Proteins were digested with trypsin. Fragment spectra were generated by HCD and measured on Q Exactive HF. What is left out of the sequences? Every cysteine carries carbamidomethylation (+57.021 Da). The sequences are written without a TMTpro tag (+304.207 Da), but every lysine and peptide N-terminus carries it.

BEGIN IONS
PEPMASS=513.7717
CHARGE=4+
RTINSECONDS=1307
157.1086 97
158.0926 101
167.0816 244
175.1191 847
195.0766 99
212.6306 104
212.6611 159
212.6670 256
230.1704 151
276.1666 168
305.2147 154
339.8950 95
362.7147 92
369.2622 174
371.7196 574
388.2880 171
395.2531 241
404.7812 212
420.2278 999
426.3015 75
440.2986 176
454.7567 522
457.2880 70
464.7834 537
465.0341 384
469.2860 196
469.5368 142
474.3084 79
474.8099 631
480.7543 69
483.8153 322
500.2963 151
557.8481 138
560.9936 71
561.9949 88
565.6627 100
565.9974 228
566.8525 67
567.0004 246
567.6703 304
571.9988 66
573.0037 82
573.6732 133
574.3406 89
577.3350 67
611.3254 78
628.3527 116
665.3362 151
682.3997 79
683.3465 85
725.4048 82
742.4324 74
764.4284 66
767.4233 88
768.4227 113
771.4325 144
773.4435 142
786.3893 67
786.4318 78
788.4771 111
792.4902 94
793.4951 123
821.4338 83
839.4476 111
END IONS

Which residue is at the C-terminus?
R, that is, arginine.

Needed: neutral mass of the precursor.
Using (m/z − 1.00728) × 4, the mass is 2051.058 Da.

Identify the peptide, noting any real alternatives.
KAAS[+79.9663]PS[+79.9663]PQSVRR
Probability: 99%
Other contenders: n/a

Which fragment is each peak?
157.1086 y1-H2O; 158.0926 y1-NH3; 175.1191 y1; 305.2147 whole tag; 362.7147 y6-H2O 2+; 369.2622 b1 2+; 371.7196 y6 2+; 404.7812 b2 2+; 440.2986 b3 2+; 454.7567 y8-H3PO4 2+; 474.8099 b4-H3PO4 2+; 500.2963 y4-NH3; 628.3527 y5-NH3; 725.4048 y6-NH3; 742.4324 y6

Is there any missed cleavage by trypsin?
2 left uncut: after K1 and R11.